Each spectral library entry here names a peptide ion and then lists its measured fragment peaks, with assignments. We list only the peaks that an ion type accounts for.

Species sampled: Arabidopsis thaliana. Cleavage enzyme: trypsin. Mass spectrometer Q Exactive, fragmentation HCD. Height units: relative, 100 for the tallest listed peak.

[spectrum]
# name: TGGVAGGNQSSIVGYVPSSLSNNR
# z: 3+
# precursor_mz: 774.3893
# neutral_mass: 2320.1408
m/z                Relative intensity assignment
193.097            2                  internal GY-28
216.098            3                  b3
221.092            2                  internal GY
287.173            3                  a4
315.166            3                  b4
320.161            3                  internal VGY
437.722            32                 y8^2
487.256            5                  y9^2
490.234            4                  y4
603.320            2                  y5
690.351            5                  y6
777.384            5                  y7
856.429            2                  y8-18
857.417            2                  y8-17
874.438            100                y8
898.404            4                  b11-18
916.411            5                  b11
973.506            6                  y9
1011.487           4                  b12-18
1012.475           3                  b12-17
1029.496           7                  b12
1128.570           4                  b13
1136.572           3                  y10
1167.580           4                  b14-18
1168.562           4                  b14-17
1185.585           15                 b14
1193.591           9                  y11
1292.663           3                  y12
1348.653           8                  b15
1447.719           5                  b16
Match confidence: secure

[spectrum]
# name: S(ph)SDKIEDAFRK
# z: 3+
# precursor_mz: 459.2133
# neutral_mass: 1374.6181
m/z                Relative intensity assignment
147.112            2                  y1
261.164            16                 y4^2
272.087            2                  b3-98
318.677            4                  y5^2
374.192            2                  y6-18^2
400.182            4                  b4-98
426.554            100                parent-98^3
439.740            3                  y7^2
450.283            7                  y3
503.788            5                  y8^2
513.266            5                  b5-98
521.320            5                  y4
561.301            3                  y9^2
604.818            2                  y10^2
636.347            6                  y5
642.311            2                  b6-98
757.336            5                  b7-98
765.389            3                  y6
Match confidence: probable
Other candidates: SS(ph)DKIEDAFRK (outside chance)